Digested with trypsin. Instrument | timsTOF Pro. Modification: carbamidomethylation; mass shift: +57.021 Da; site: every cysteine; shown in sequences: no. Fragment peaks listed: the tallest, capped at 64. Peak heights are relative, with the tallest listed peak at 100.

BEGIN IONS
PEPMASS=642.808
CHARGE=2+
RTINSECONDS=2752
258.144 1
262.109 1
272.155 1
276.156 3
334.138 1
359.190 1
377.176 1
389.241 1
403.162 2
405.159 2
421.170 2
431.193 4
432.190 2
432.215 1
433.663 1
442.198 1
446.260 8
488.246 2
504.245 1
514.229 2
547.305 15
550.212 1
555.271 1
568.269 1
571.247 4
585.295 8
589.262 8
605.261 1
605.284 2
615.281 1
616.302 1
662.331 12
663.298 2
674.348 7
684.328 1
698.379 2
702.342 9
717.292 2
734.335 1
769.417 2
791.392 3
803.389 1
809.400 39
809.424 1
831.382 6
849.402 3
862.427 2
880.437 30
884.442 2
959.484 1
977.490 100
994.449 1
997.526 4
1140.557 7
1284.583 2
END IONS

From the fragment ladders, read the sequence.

The precursor, m/z 642.808 with charge state 2+, has neutral mass 1283.601 Da.

In the y series, reading runs from the C-terminus and begins at water plus a proton (19.018):
y2 276.156: +257.138 = a gap that may be E + K, or R + T (this step gives no order)
y3 389.241: +113.085 = L/I
y4 446.260: +57.019 = G
y5 547.305: +101.045 = T
y6 662.331: +115.026 = D
y7 809.400: +147.069 = F
y8 880.437: +71.037 = A
y9 977.490: +97.053 = P
y10 1140.557: +163.067 = Y
From the final y ion to the whole peptide (MH+): 144.05 = a gap that may be G + S (this step gives no order)

What the steps support is {144.05}YPAFDTGL{257.138}; they leave the rest open. Each L may be isoleucine.

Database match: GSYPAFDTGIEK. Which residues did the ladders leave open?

144.05: GS, 144.053 by calculation
257.138: EK, 257.138 by calculation
The peptide's calculated mass is 1283.603 Da.

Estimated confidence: 0.99
Explained peaks: 276.156: y2, 389.241: y3, 446.260: y4, 547.305: y5, 662.331: y6, 809.400: y7, 880.437: y8, 977.490: y9, 1140.557: y10, 258.144: y2-H2O, 791.392: y7-H2O, 862.427: y8-H2O, 959.484: y9-H2O, 605.284: y11-H2O(2+), 334.138: int(AFD), 421.170: int(FDTG), 431.193: int(PAFD), 589.262: int(PAFDTG)